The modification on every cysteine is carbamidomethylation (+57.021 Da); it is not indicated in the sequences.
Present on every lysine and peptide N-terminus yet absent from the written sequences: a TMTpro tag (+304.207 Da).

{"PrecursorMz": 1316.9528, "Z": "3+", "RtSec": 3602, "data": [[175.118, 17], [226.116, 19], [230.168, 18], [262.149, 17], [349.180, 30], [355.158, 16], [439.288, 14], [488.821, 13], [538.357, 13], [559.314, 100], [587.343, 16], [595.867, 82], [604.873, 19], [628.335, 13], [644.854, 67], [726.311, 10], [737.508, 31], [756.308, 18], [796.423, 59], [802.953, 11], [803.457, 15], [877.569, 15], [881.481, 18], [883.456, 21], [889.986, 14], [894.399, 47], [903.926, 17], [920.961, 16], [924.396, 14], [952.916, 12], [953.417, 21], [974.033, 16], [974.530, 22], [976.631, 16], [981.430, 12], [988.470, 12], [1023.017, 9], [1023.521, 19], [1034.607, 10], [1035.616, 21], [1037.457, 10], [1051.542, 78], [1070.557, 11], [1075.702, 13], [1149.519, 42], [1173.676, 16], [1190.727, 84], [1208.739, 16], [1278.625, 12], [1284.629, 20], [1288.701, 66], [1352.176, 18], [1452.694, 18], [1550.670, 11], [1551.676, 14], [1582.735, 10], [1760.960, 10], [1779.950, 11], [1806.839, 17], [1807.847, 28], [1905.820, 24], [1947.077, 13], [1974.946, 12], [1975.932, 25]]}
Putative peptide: KAS[+79.9663]VVDPSTESSPAPQEGSEQPASPAS[+79.9663]PLSSR (0.99)
Modified residues: phosphorylation on S3 and phosphorylation on S27
Intensity explained: 80%
Source protein: TBC1 domain family member 9B (TBC1D9B, Q66K14)
Precursor neutral mass: 3947.837 Da
Peak annotations: y1 = 175.118, y2 = 262.149, y3 = 349.180, y5 = 559.314, y6 = 726.311, y8 = 894.399, y9 = 981.430, y11 = 1149.519, y15 = 1550.670, y18^2+ = 952.916, b1 = 737.508, b5 = 1173.676, b5^2+ = 587.343, b6 = 1288.701, b6^2+ = 644.854, b14^2+ = 1023.017, y6-H3PO4 = 628.335, y8-H3PO4 = 796.423, y9-H3PO4 = 883.456, y11-H3PO4 = 1051.542, y15-H3PO4 = 1452.694, y18-H3PO4 = 1806.839, y18-H3PO4^2+ = 903.926, y20-H3PO4 = 1974.946, b3-H3PO4 = 877.569, b3-H3PO4^2+ = 439.288, b4-H3PO4 = 976.631, b4-H3PO4^2+ = 488.821, b5-H3PO4 = 1075.702, b5-H3PO4^2+ = 538.357, b6-H3PO4 = 1190.727, b6-H3PO4^2+ = 595.867, b10-H3PO4^2+ = 802.953, b12-H3PO4^2+ = 889.986, b14-H3PO4^2+ = 974.033, internal PQ = 226.116, internal PQE = 355.158, b10-H3PO4^2+ 13C = 803.457, y18^2+ 13C = 953.417, b14-H3PO4^2+ 13C = 974.530, b14^2+ 13C = 1023.521, y15 13C = 1551.676, y18-H3PO4 13C = 1807.847, y20-H3PO4 13C = 1975.932

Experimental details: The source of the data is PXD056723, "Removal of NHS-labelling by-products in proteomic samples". Species listed for the study: Homo sapiens and Bos taurus. Proteins were proteolysed with trypsin. Fragmentation by HCD; spectra measured on Orbitrap Ascend.